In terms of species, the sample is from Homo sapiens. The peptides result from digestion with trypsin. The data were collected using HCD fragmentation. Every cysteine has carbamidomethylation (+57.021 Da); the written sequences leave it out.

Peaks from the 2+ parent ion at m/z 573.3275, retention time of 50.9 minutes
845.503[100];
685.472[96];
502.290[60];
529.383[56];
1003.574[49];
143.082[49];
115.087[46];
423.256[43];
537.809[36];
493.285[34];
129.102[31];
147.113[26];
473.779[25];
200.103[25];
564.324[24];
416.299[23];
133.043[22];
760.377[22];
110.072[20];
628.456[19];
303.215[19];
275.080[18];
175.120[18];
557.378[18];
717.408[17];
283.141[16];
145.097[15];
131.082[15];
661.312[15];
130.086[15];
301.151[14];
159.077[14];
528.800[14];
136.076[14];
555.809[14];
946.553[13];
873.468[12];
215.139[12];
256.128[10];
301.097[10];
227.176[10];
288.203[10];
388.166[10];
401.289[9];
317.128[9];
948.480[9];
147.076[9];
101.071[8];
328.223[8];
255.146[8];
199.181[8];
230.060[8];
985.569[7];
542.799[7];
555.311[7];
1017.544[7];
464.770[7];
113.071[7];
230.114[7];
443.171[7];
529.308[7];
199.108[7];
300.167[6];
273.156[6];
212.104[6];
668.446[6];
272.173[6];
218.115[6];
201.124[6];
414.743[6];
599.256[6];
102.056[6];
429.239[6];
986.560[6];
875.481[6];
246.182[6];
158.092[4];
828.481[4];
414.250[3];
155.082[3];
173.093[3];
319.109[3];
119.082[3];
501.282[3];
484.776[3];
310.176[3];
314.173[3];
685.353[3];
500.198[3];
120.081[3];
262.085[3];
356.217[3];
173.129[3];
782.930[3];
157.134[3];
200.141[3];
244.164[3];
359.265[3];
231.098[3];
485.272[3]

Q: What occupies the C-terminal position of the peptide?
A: The residue is lysine (K).

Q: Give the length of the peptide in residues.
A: Residues: 11.

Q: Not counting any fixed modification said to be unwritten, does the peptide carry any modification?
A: No.

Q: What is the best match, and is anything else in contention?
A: AAGTCGVLLRK
Confidence: 99%
Next best: -

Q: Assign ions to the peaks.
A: a2+ (115.087) | y1-H2O+ (129.102) | y1-NH3+ (130.086) | internal-GT-CO (131.082) | Imm-C(cam) (133.043) | b2+ (143.082) | y1+ (147.113) | internal-GT (159.077) | internal-LL-CO (199.181) | b3+ (200.103) | internal-AGT-H2O (212.104) | internal-LL (227.176) | internal-AGT (230.114) | internal-TC (262.085) | a4+ (273.156) | b4-H2O+ (283.141) | internal-GTC-H2O (301.097) | b4+ (301.151) | y2+ (303.215) | internal-CGV (317.128) | internal-GTC (319.109) | y7-NH3++ (414.743) | y3+ (416.299) | y7++ (423.256) | b5-H2O+ (443.171) | y8-H2O++ (464.770) | y8++ (473.779) | y9-H2O++ (493.285) | b6-H2O+ (500.198) | y9++ (502.290) | y10-H2O++ (528.800) | y4+ (529.383) | y10++ (537.809) | parent-H2O++ (564.324) | b7-H2O+ (599.256) | y5+ (628.456) | y6-NH3+ (668.446) | y6+ (685.472) | y7-NH3+ (828.481) | y7+ (845.503) | y8+ (946.553) | y9-H2O+ (985.569) | y9+ (1003.574)

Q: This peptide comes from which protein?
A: Large ribosomal subunit protein uL2m (MRPL2, Q5T653), residues 209 to 219.

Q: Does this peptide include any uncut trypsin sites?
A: The enzyme failed to cut after R10, giving a count of 1.

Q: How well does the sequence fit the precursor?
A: +1.6 ppm, based on a calculated m/z of 573.3266.